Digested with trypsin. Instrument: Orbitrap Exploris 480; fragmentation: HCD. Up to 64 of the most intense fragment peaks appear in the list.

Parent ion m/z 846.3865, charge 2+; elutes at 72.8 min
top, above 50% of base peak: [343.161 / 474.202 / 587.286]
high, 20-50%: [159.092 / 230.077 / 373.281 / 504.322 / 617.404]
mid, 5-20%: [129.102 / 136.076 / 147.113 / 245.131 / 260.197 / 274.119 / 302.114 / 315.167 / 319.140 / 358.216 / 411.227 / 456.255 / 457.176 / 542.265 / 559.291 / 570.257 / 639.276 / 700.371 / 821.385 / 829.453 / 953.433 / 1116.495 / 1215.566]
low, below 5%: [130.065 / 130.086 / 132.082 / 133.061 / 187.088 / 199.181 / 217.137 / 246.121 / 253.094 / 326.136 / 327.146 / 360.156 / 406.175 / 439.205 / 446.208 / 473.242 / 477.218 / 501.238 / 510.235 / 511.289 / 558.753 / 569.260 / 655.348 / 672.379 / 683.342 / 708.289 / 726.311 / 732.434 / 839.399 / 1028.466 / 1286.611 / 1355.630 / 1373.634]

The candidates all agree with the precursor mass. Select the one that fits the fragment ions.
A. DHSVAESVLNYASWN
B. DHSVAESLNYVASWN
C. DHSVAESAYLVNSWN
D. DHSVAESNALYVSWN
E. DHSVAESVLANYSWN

Candidate B.

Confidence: 99%
Fragment matches: 133.061 -> y1+, 136.076 -> imm. Y, 159.092 -> imm. W, 253.094 -> b2+, 302.114 -> y2-NH3+, 319.140 -> y2+, 406.175 -> y3+, 477.218 -> y4+, 510.235 -> b5+, 558.753 -> b10++, 639.276 -> b6+, 708.289 -> b7-H2O+, 726.311 -> b7+, 821.385 -> b8-H2O+, 839.399 -> b8+, 953.433 -> b9+, 1116.495 -> b10+, 1215.566 -> b11+, 1286.611 -> b12+, 1355.630 -> b13-H2O+, 1373.634 -> b13+